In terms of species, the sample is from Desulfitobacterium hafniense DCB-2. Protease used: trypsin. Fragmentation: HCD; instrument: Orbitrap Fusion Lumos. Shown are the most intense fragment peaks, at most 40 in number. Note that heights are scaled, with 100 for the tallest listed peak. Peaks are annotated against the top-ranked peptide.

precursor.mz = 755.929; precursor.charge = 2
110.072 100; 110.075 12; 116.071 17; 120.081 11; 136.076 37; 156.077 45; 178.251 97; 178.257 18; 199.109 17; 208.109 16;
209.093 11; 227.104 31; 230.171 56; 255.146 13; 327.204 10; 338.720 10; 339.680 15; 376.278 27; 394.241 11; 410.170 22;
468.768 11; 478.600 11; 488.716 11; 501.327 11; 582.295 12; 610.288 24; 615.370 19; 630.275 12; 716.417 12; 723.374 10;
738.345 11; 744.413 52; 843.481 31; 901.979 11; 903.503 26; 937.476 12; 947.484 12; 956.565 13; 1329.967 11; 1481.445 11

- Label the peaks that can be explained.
  y_1 at 156.08 | y_2 at 255.15 | b_3 at 501.33 | b_4 at 615.37 | b_5 at 744.41 | b_6 at 843.48 | b_7 at 956.57 | a_5 at 716.42 | imm. H at 110.07 | intact tag at 230.17

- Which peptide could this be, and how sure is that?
  - [TMT6plex]-SLANEVLQTAVH	99%

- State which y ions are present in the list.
  y1 and y2.

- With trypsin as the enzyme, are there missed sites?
  No missed sites.